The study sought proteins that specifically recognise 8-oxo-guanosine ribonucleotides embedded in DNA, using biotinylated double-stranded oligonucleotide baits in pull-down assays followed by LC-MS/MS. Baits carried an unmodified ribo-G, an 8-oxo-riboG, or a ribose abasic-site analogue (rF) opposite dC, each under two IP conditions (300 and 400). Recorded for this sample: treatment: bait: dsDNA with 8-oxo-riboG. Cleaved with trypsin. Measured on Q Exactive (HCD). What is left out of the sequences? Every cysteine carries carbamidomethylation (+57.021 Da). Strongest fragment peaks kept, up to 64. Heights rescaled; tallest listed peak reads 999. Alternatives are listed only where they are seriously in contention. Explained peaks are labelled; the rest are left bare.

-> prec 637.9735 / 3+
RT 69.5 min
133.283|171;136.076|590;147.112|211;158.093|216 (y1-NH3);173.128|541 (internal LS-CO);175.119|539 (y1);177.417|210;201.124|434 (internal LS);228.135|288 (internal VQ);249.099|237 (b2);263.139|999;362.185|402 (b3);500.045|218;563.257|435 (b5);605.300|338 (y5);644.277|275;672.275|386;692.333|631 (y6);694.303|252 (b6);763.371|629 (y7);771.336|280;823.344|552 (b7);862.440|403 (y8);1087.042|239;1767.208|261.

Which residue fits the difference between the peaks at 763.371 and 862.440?
The distance between the peaks is 99.069, which fits the residue mass of valine (V), 99.068.

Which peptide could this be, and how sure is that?
(pyro)-QHLSNMEVQVASQSSQR
ID confidence: secure, 99%
Could also be: nothing close

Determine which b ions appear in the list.
b2, b3, b5, b6 and b7.

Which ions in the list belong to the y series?
y1, y5, y6, y7 and y8.

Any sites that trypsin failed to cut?
None were missed.

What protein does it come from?
Nucleoprotein TPR (TPR, P12270), residues 906 to 922.